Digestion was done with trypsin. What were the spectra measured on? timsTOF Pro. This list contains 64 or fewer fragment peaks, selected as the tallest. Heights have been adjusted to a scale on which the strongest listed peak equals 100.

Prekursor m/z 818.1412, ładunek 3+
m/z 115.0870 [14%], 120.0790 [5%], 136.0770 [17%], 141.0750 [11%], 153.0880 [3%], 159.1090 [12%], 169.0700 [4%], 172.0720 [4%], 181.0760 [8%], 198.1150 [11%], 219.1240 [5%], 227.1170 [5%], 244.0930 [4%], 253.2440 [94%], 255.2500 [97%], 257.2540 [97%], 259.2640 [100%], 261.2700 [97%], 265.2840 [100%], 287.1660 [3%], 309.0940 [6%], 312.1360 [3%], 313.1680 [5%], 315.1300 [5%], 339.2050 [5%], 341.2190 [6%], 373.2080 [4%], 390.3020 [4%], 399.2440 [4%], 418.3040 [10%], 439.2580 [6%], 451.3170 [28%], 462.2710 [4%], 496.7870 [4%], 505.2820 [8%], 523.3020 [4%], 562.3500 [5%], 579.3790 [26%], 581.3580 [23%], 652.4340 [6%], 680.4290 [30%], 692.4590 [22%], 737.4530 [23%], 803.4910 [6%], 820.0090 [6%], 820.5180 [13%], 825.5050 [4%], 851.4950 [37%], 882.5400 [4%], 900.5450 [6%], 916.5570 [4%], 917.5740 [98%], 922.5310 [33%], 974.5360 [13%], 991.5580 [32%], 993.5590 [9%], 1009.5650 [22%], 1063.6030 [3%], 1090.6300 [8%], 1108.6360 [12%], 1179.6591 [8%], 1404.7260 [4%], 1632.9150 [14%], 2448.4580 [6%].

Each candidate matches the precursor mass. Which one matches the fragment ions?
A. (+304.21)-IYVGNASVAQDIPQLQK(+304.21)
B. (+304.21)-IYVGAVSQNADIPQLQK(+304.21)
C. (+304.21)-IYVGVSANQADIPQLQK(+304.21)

A fits best. Number of matched b and y ions: 15 for A, 10 for B and 11 for C.

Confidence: 0.99
Fragment assignments:
- 451.32: y1
- 579.38: y2
- 692.46: y3
- 820.52: y4
- 917.57: y5
- 418.30: b1
- 581.36: b2
- 680.43: b3
- 737.45: b4
- 851.50: b5
- 922.53: b6
- 1009.57: b7
- 1108.64: b8
- 1179.66: b9
- 1632.92: b13
- 562.35: y2-NH3
- 803.49: y4-NH3
- 900.55: y5-NH3
- 991.56: b7-H2O
- 1090.63: b8-H2O
- 1404.73: b11-H2O
- 390.30: a1
- 652.43: a3
- 315.13: internal AQD
- 339.21: internal IPQ
- 136.08: imm. Y